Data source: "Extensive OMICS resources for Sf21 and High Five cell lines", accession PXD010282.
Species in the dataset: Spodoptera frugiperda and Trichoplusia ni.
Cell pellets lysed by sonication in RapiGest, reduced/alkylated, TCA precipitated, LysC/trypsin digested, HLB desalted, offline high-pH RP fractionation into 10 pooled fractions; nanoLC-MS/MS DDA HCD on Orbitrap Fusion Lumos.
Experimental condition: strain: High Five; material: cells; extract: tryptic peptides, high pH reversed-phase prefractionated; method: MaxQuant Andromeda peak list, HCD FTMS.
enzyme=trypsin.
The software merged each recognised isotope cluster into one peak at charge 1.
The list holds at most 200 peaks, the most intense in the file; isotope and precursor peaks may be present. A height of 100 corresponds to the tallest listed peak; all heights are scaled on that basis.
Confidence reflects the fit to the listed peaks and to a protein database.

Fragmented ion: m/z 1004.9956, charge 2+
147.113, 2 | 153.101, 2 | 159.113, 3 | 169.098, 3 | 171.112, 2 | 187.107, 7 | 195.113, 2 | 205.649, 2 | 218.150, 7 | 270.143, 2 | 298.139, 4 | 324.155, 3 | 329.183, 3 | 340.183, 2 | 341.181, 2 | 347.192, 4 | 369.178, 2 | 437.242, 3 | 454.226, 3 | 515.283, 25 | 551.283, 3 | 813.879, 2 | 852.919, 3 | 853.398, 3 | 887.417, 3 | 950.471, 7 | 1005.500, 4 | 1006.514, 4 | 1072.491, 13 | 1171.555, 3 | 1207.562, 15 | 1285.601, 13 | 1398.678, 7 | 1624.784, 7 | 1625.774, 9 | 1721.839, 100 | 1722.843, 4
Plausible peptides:
  SVTPPELNVNADEQPAEAK (very high, 99%)
PTMs: none
Elemental formula: C85H137N23O33
Mass error: +0.9 ppm
Organism: Trichoplusia ni
Observed mass: 2007.977 Da
Residues the ladder does not order: S1-V2, P5-E6, N10-A11, D12-Q14, P15-A16
Matched peaks:
y16 1721.839
y5 515.283
y10 1072.491
y12 1285.601
y15 isotope 1625.774
y2 218.150
b2 187.107
y15 1624.784
y13 1398.678
int. PAE 298.139
y16 isotope 1722.843
y3 347.192
a2 159.113
y8 887.417
y3-H2O 329.183
int. PPE 324.155
y16-NH3 2+ 852.919
y11 1171.555
int. PELN 454.226
int. PPELN 551.283
b2-H2O 169.098
int. PPEL 437.242
b3-H2O 270.143
int. PAEA 369.178
int. PP 195.113
y1 147.113